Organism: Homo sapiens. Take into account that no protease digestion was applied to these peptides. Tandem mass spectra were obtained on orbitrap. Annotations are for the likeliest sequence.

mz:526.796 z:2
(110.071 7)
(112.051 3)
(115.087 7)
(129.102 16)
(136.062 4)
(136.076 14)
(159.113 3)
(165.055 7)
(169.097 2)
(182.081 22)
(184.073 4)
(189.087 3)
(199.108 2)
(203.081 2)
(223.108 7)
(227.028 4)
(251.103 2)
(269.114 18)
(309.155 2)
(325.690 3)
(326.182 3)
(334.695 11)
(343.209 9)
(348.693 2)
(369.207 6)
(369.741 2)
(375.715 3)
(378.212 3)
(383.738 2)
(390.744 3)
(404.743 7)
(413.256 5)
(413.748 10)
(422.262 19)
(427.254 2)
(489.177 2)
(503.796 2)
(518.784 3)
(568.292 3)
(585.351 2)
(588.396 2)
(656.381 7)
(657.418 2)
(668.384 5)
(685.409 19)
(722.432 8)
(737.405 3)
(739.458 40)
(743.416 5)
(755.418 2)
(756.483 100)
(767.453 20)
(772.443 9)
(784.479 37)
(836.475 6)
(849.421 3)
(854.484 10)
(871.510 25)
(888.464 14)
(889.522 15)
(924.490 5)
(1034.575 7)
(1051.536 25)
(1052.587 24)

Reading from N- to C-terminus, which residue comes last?
It is tyrosine (Y).

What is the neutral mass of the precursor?
1051.577 Da, i.e. (m/z − 1.00728) × 2.

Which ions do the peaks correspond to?
| m/z | ion |
|---|---|
| 756.48 | a7 |
| 784.48 | b7 |
| 871.51 | b8 |
| 1052.59 | precursor |
| 182.08 | y1 |
| 767.45 | b7-17 |
| 685.41 | b6 |
| 269.11 | y2 |
| 136.08 | Y immonium |
| 334.70 | b6-17(2+) |
| 854.48 | b8-17 |
| 343.21 | b6(2+) |
| 668.38 | b6-17 |
| 924.49 | y8 |
| 427.25 | b8-18(2+) |
| 383.74 | b7-18(2+) |
| 251.10 | y2-18 |
| 657.42 | a6 |

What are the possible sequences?
KARKSNVSY
Chance of being right: 0.95

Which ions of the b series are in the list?
b6, b7 and b8.

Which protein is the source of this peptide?
FACT complex subunit SPT16 (SUPT16H, Q9Y5B9), residues 504 to 512.